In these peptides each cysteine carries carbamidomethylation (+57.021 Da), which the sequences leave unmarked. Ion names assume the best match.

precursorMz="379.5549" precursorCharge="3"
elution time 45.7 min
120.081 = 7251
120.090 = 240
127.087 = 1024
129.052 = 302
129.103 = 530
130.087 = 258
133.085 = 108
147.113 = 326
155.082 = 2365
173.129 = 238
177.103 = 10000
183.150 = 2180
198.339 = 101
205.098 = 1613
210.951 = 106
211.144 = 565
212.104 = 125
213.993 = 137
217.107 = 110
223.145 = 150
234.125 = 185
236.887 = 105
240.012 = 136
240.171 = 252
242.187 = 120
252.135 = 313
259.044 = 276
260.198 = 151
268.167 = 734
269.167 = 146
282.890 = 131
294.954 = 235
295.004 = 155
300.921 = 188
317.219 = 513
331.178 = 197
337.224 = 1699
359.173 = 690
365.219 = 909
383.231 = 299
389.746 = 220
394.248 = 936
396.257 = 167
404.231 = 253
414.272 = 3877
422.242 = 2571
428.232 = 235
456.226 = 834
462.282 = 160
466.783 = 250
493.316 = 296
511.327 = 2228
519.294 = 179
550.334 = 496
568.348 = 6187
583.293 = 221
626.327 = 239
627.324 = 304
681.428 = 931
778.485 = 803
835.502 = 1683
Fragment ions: imm(F) (120.08), internal PG-CO (127.09), y1-H2O (129.10), y1-NH3 (130.09), y1 (147.11), internal PG (155.08), a2 (177.10), internal PI-CO (183.15), b2 (205.10), internal PI (211.14), y2-H2O (242.19), internal PGP (252.14), y2 (260.20), internal GPI (268.17), y3 (317.22), a4 (331.18), b4 (359.17), internal PGPI (365.22), y8 2+ (389.75), y4 (414.27), internal PGPIG (422.24), a5 (428.23), b5 (456.23), y10 2+ (466.78), y5 (511.33), internal PGPIGP (519.29), y6 (568.35), b7 (626.33), y7 (681.43), y8 (778.49), y9 (835.50)
Match: GFPGPIGPPGLK [0.99]
Modified residues: none; Theoretical neutral mass: 1135.6390 Da; Explained intensity: 86%; Bond coverage: 10 of 11; Source protein: Macrophage scavenger receptor types I and II (MSR1, P21757); Location: 294-305; Measured neutral mass: 1135.643 Da; Order not fixed by the main ion series: G1-F2

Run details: Material from Homo sapiens was analysed. Protease used: trypsin. Which fragmentation method? HCD.